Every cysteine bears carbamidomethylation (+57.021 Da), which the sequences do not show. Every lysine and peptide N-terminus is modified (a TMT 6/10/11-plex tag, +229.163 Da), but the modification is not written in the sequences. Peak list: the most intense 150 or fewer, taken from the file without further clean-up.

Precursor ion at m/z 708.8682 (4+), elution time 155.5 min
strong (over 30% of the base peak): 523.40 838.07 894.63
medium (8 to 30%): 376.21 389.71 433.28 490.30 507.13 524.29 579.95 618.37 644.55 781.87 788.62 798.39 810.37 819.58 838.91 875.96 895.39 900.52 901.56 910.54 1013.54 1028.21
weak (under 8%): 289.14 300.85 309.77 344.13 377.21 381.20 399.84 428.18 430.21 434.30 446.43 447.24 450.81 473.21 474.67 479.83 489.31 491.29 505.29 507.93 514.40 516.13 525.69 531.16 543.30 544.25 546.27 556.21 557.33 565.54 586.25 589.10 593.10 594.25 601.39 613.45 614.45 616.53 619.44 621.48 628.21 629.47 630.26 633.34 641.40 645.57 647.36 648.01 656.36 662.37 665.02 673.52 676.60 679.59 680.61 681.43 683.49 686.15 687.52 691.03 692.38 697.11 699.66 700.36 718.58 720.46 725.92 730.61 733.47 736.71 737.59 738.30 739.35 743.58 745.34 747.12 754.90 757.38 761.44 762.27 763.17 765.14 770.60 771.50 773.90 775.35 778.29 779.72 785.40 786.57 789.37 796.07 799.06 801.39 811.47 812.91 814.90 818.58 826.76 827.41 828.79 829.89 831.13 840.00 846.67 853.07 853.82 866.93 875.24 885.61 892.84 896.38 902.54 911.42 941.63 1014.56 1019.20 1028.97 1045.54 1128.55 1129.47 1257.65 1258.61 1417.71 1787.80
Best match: TVILEDIDECQELPGLCQGGK, very strong
Formula: C115[13C]8H204N28[15N]2O41S2
Precursor mass error: -0.5 ppm
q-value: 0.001
Protein: Fibrillin-1 (FBN1, P35555)
Species: Homo sapiens
Observed mass: 2831.444 Da
Specificity: one end was not made by the enzyme
Residues whose order the peaks leave open: T1-V2, P14-L16
Fragment annotation:
y1: 376.21
y1 isotope: 377.21
y5(2+): 389.71
b2: 430.21
y2: 433.28
y2 isotope: 434.30
y3: 490.30
y3 isotope: 491.29
y8(2+): 523.40
b3: 543.30
b3 isotope: 544.25
y9(2+): 579.95
y4: 618.37
y4 isotope: 619.44
y10(2+): 644.55
b4: 656.36
y5: 778.29
b5: 785.40
b5 isotope: 786.57
y12(2+): 788.62
b12(2+): 838.07
b13(2+): 894.63
b6: 900.52
y14(2+): 910.54
b7: 1013.54
b7 isotope: 1014.56
b16(2+): 1028.21
y8: 1045.54
b8: 1128.55
b8 isotope: 1129.47
b9: 1257.65
b9 isotope: 1258.61
b10: 1417.71
b13: 1787.80

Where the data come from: The sample was prepared from Homo sapiens. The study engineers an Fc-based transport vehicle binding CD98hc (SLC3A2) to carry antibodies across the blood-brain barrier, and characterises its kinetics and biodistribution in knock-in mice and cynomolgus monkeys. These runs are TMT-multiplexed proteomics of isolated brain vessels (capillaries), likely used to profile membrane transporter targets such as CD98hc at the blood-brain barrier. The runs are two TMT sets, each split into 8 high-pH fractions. The proteins were cleaved with trypsin. Mass spectrometer Orbitrap Fusion, fragmentation CID. Expect fragment mass errors of up to 0.5 m/z.